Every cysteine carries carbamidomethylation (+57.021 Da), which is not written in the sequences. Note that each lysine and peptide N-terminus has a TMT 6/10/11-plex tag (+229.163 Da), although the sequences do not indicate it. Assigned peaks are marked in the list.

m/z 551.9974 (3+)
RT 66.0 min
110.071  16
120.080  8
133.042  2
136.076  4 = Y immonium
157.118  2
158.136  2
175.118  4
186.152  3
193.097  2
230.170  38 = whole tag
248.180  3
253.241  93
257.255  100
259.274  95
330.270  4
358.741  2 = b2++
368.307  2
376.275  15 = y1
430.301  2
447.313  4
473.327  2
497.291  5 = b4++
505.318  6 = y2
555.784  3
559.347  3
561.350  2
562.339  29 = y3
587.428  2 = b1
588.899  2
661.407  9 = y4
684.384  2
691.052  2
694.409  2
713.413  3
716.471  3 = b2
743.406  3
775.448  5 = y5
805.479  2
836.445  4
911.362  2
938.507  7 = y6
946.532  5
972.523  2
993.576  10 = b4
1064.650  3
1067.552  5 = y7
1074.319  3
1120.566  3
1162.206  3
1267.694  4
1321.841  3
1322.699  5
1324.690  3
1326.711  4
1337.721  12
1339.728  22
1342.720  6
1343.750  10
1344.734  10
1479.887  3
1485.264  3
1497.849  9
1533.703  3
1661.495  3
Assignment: KEYNVGEK (99%)
PTMs: only the fixed ones
Backbone bonds with an ion: 7 of 7
Protein: THD domain-containing protein (MGAL_10B066337, A0A8B6F0P1)
Location: 264-271
Species: Mytilus galloprovincialis
Measured neutral mass: 1652.970 Da
Order not shown by the fragments: none

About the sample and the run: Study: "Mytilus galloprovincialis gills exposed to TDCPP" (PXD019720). The biological material was derived from Mytilus galloprovincialis. The protease used was trypsin. Spectrometer: LTQ Orbitrap Elite.